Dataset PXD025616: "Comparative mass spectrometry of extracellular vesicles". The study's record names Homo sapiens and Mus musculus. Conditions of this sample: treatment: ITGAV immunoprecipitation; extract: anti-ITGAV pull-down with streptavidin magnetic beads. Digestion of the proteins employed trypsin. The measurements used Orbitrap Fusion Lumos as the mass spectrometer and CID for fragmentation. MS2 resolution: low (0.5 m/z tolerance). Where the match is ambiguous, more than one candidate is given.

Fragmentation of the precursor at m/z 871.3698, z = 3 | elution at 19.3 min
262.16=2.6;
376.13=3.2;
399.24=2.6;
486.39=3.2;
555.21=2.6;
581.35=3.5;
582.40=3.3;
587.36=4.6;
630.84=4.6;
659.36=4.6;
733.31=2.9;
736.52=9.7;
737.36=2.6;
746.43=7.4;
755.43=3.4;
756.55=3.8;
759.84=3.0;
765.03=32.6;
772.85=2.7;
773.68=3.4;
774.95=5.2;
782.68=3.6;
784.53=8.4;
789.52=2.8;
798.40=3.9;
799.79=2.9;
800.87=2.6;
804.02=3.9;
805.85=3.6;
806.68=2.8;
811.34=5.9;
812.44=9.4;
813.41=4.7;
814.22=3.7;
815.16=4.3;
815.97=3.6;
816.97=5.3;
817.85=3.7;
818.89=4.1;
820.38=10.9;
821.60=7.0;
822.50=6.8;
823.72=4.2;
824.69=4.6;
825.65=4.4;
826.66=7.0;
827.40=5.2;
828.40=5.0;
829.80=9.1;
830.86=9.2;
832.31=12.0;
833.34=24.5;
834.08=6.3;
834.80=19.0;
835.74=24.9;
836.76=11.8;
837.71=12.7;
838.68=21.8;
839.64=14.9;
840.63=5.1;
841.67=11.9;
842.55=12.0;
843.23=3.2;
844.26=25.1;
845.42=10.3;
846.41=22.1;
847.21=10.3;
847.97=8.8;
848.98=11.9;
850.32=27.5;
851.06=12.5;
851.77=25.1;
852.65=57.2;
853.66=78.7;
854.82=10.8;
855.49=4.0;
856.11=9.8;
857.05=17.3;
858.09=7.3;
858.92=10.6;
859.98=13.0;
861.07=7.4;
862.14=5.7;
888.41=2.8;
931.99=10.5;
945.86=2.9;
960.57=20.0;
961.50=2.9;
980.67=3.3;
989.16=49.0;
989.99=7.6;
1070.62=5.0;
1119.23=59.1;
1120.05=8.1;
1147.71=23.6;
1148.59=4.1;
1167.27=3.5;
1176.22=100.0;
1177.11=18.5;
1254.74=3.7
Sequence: NM[Oxidation]GGPYGGGNYGPGGSGGSGGYGGRSRY
Confidence: 99%
Formula: C108H154N36O39S | Backbone bonds with an ion: 12 of 27 | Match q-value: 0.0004
Ions assigned:
| m/z | ion |
|---|---|
| 581.35 | y4 |
| 659.36 | y14^2 |
| 736.52 | y16^2 |
| 765.03 | y17^2 |
| 846.41 | y18^2 |
| 931.99 | y20^2 |
| 960.57 | y21^2 |
| 989.16 | y22^2 |
| 1070.62 | y23^2 |
| 1119.23 | y24^2 |
| 1147.71 | y25^2 |
| 1176.22 | y26^2 |
| 784.53 | y26^3 |
| 262.16 | b2 |
| 376.13 | b4 |
| 733.31 | b8-NH3 |